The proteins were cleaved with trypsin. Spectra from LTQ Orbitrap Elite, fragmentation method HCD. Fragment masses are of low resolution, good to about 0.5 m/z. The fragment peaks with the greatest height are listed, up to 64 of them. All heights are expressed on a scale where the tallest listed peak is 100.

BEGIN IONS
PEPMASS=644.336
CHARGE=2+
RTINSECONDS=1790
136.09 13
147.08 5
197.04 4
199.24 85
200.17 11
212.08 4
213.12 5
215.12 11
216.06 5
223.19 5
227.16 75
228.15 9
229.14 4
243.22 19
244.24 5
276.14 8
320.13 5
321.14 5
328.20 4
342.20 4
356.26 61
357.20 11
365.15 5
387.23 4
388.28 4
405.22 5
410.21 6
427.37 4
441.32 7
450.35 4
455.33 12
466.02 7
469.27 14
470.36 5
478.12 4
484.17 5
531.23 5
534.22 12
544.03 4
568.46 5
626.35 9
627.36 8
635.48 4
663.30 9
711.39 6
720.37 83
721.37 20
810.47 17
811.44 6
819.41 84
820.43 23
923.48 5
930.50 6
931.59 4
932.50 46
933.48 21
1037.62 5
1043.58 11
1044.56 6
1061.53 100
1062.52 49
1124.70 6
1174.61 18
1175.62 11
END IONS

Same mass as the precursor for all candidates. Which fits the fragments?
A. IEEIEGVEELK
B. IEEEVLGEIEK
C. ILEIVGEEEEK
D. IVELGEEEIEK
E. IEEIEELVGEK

C: ILEIVGEEEEK.

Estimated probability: 99%
Identified fragments: 147.08 (y1), 199.24 (a2), 227.16 (b2), 276.14 (y2), 328.20 (a3), 356.26 (b3), 357.20 (b3 isotope), 387.23 (y3-H2O), 405.22 (y3), 410.21 (y7++), 441.32 (a4), 469.27 (b4), 470.36 (b4 isotope), 531.23 (y9++), 534.22 (y4), 568.46 (b5), 635.48 (precursor-H2O++), 663.30 (y5), 720.37 (y6), 721.37 (y6 isotope), 819.41 (y7), 820.43 (y7 isotope), 932.50 (y8), 933.48 (y8 isotope), 1043.58 (y9-H2O), 1061.53 (y9), 1062.52 (y9 isotope), 1174.61 (y10), 1175.62 (y10 isotope)